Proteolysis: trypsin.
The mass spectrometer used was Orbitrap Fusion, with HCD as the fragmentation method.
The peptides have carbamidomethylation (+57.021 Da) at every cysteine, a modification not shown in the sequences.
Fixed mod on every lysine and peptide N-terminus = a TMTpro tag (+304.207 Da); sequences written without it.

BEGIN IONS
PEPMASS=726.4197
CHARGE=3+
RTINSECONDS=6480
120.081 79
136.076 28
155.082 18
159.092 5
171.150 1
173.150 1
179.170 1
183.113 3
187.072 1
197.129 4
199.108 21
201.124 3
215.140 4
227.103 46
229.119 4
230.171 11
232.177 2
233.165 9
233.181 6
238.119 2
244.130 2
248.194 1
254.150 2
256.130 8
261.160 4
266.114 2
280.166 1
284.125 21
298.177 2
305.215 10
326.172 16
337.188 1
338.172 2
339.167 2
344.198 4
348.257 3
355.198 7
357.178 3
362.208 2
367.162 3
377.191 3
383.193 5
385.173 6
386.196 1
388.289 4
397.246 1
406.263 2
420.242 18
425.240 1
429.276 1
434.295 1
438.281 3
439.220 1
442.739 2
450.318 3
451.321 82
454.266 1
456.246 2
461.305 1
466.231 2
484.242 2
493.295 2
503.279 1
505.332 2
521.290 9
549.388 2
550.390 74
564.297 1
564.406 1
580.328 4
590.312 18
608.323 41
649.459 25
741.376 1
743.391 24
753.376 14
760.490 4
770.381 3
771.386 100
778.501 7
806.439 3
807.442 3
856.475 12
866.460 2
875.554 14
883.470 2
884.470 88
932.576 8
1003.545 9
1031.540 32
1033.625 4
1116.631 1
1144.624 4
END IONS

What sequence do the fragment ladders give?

Given a precursor m/z of 726.4197 and a charge of 3+, the neutral mass equals 2176.237 Da.

y series | from C-terminus | start H2O + H+ (19.018):
y1 451.321: +432.303 = K(+304.21)
y2 550.390: +99.069 = V
y3 649.459: +99.069 = V
y4 778.501: +129.042 = E
y5 875.554: +97.053 = P
y6 932.576: +57.022 = G
y7 1033.625: +101.049 = T
Mass difference, last y ion to MH+: 1143.62 = residues left unassigned

b-ion series, N-terminus onward, starting at 1.007 (a proton):
b1 420.242: +419.235 = D with the terminal +304.21
b2 521.290: +101.048 = T
b3 608.323: +87.033 = S
b4 771.386: +163.063 = Y
b5 884.470: +113.084 = L/I
b6 1031.540: +147.070 = F
b7 1144.624: +113.084 = L/I

Sequence matched: DTSYLFITGPEVVK (theoretical mass 2176.228 Da). Note that the steps do not separate L from I.

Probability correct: 99%
Labelled peaks:
mz,ion
771.386,b_4+
884.470,b_5+
451.321,y_1+
120.081,imm(F)
550.390,y_2+
227.103,int(PE)
608.323,b_3+
1031.540,b_6+
136.076,imm(Y)
649.459,y_3+
743.391,a_4+
199.108,int(PE-CO)
284.125,int(GPE)
155.082,int(GP)
590.312,b_3-H2O+
420.242,b_1+
326.172,int(PEV)
753.376,b_4-H2O+
875.554,y_5+
856.475,a_5+
305.215,intact tag
521.290,b_2+
233.165,int(LF-CO)
1003.545,a_6+
256.130,int(TGP)
932.576,y_6+
778.501,y_4+
385.173,int(TGPE)
383.193,int(GPEV)
1033.625,y_7+
580.328,a_3+
215.140,int(IT)
1144.624,b_7+
197.129,int(IT-H2O)
344.198,int(FIT-H2O)
229.119,int(EV)
261.160,int(LF)
760.490,y_4-H2O+
438.281,y_5++
201.124,int(EV-CO)
866.460,b_5-H2O+
362.208,int(FIT)
266.114,int(GPE-H2O)
493.295,a_2+
238.119,int(TGP-H2O)
425.240,int(PEVV)
434.295,y_1-NH3+
1116.631,a_7+
429.276,y_5-H2O++
503.279,b_2-H2O+